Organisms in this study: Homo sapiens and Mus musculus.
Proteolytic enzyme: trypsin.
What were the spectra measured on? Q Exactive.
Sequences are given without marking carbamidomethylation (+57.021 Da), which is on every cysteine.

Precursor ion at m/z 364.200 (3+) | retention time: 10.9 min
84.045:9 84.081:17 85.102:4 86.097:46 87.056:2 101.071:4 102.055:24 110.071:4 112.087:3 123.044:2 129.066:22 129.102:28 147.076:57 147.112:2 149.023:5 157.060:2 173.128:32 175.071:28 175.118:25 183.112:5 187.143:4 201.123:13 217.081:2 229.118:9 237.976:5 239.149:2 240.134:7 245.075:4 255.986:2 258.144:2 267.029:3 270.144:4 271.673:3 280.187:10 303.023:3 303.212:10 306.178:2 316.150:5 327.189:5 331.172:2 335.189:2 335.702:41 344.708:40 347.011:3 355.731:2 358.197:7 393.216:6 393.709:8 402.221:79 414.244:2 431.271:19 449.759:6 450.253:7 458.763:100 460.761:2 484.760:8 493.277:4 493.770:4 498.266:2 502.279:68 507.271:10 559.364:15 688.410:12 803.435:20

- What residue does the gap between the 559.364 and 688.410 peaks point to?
  The gap comes to 129.046. The residue that fits is glutamate (E), residue mass 129.043.

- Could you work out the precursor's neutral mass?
  A neutral mass of 1089.578 Da follows from (m/z − 1.00728) × 3.

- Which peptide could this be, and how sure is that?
  SSLDEKQKR (0.99)

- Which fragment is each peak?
  y(1) at 175.118 | y(2) at 303.212 | y(3) at 431.271 | y(4) at 559.364 | y(4)++ at 280.187 | y(5) at 688.410 | y(5)++ at 344.708 | y(6) at 803.435 | y(6)++ at 402.221 | y(7)++ at 458.763 | y(7)+++ at 306.178 | y(8)++ at 502.279 | y(8)+++ at 335.189 | b(2) at 175.071 | y(3)-NH3 at 414.244 | y(4)-NH3++ at 271.673 | y(5)-H2O++ at 335.702 | y(6)-H2O++ at 393.216 | y(6)-NH3++ at 393.709 | y(7)-H2O++ at 449.759 | y(7)-NH3++ at 450.253 | y(8)-H2O++ at 493.277 | y(8)-NH3++ at 493.770 | b(2)-H2O at 157.060 | b(3)-H2O at 270.144 | a(2) at 147.076 | precursor-H2O+++ at 358.197 | int(SL-CO) at 173.128 | int(SL-H2O) at 183.112 | int(SL) at 201.123 | int(DE-CO) at 217.081 | int(LD) at 229.118 | int(EK-H2O) at 240.134 | int(DE) at 245.075 | int(EK) at 258.144 | int(SLD) at 316.150 | E-H2O immonium at 84.045 | K-NH3 immonium at 84.081 | L/I immonium at 86.097 | Q immonium at 101.071 | E immonium at 102.055 | R-NH3 immonium at 112.087